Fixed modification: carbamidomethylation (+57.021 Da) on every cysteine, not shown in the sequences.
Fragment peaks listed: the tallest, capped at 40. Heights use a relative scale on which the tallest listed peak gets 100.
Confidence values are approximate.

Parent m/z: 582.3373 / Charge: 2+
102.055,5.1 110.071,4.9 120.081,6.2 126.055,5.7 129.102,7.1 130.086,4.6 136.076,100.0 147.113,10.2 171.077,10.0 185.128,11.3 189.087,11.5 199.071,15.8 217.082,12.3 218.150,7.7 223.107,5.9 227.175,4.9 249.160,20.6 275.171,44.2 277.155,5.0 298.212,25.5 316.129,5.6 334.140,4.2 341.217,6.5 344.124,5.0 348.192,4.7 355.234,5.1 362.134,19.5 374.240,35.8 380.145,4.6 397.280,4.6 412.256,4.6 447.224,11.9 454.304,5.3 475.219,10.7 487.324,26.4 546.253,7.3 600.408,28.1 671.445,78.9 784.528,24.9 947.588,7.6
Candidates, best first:
1. ESYIALLVGAK - 99%
Chemical formula: C54H90N12O16
Calculated mass: 1162.6598 Da
Precursor mass error: +0.2 ppm
Explained intensity: 88%
Measured neutral mass: 1162.660 Da
Assigned peaks:
102.055  a1
129.102  y1-H2O
130.086  y1-NH3
136.076  immonium Y
147.113  y1
185.128  int. IA
189.087  a2
199.071  b2-H2O
217.082  b2
218.150  y2
227.175  int. LL
249.160  int. YI-CO
275.171  y3
277.155  int. YI
298.212  int. IAL
341.217  int. LVGA
348.192  int. YIA
362.134  b3-H2O
374.240  y4
380.145  b3
397.280  int. ALLV
475.219  b4-H2O
487.324  y5
546.253  b5-H2O
600.408  y6
671.445  y7
784.528  y8
947.588  y9

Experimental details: Sample details: run type: standard. The fragmentation method was HCD. Material: synthetic peptides.